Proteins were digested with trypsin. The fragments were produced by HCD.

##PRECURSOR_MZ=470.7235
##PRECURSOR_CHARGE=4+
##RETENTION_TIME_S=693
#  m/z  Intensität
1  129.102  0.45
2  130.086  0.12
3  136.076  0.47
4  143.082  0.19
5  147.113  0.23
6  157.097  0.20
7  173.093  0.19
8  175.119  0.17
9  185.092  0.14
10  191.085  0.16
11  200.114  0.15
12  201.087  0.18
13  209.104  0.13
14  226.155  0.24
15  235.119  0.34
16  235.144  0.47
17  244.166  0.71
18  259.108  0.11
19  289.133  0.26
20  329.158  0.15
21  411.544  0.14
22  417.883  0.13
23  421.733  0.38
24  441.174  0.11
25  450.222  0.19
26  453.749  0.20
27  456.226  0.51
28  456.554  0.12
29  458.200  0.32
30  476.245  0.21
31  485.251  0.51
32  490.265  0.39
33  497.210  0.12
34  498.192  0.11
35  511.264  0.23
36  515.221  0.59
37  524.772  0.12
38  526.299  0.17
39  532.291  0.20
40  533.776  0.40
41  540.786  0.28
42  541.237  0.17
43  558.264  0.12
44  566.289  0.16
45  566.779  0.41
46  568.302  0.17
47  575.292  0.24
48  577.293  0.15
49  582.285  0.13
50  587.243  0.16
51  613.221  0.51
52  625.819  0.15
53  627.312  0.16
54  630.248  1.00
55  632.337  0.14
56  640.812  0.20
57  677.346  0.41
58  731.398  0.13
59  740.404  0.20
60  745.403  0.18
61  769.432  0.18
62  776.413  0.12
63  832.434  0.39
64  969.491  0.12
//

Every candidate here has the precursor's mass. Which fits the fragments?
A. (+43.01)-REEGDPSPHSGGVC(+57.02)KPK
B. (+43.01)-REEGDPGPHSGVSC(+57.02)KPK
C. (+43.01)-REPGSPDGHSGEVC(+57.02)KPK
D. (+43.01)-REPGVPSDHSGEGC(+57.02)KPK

A, (+43.01)-REEGDPSPHSGGVC(+57.02)KPK. How many b and y ions does each candidate match? 15 for A, 10 for B, 5 for C and 5 for D.

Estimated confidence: confident
Explained peaks: 129.102 [y1-H2O], 130.086 [y1-NH3], 147.113 [y1], 157.097 [GV internal], 185.092 [PS internal], 200.114 [b1], 226.155 [y2-H2O], 235.119 [PH internal], 244.166 [y2], 289.133 [C(+57.02)K internal], 329.158 [b2], 441.174 [b3-NH3], 458.200 [b3], 476.245 [y9-H2O++], 485.251 [y9++], 497.210 [b4-H2O], 498.192 [b4-NH3], 515.221 [b4], 524.772 [y10-H2O++], 532.291 [y4], 533.776 [y10++], 577.293 [y11++], 613.221 [b5-NH3], 625.819 [y12++], 630.248 [b5], 745.403 [y7], 832.434 [y8], 969.491 [y9]